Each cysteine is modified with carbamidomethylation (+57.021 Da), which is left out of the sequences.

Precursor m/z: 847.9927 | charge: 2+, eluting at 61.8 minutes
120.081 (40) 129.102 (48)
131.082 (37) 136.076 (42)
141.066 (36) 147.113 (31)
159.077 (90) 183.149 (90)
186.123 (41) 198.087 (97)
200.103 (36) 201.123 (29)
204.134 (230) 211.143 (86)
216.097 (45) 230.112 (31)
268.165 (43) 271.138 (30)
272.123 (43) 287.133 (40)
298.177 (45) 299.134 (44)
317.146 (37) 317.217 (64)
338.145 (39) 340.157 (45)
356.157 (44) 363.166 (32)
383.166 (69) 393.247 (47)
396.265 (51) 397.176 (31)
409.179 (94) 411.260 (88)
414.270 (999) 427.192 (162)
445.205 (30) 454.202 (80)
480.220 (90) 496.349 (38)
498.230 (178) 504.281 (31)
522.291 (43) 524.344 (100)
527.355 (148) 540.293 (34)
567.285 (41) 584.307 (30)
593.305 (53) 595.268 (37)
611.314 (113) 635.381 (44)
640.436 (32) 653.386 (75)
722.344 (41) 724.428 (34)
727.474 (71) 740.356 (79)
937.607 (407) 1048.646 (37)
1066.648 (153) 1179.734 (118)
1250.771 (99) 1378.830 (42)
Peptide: GTGTGAALEPLSLLPIGK (prob. 99%)
Precursor error: +5.5 ppm
Explained intensity: 77%
Neutral mass: 1693.971 Da
Order not fixed by the main ion series: G1-T2, G5-A6, P10-L11
Fragment annotation:
  147.113 y_1
  204.134 y_2
  317.217 y_3
  414.270 y_4
  527.355 y_5
  640.436 y_6
  727.474 y_7
  937.607 y_9
  1066.648 y_10
  1179.734 y_11
  1250.771 y_12
  1378.830 y_14
  159.077 b_2
  216.097 b_3
  317.146 b_4
  445.205 b_6
  129.102 y_1-H2O
  186.123 y_2-H2O
  1048.646 y_10-H2O
  141.066 b_2-H2O
  198.087 b_3-H2O
  299.134 b_4-H2O
  356.157 b_5-H2O
  427.192 b_6-H2O
  498.230 b_7-H2O
  611.314 b_8-H2O
  740.356 b_9-H2O
  131.082 a_2
  183.149 int. PL-CO
  200.103 int. GAA
  201.123 int. LS
  211.143 int. PL
  230.112 int. TGA
  268.165 int. PIG
  287.133 int. GTGA
  298.177 int. PLS
  411.260 int. PLSL
  524.344 int. PLSLL

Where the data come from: The digestion used trypsin. Setup: Q Exactive, HCD.